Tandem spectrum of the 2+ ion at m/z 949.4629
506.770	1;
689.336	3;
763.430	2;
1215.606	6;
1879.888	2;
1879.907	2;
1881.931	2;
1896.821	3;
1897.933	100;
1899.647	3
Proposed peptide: RPVC[Carbamidomethyl]EPVHC[Carbamidomethyl]PPPPEVK
Chance of being right: 60%
Alternatives: other, 40%
Neutral mass: 1896.911 Da
Peak identities: 763.430 -> y7, 1897.933 -> parent

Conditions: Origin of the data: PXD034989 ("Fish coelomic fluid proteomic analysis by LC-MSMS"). Digestion protease: trypsin. Source instrument: timsTOF Pro.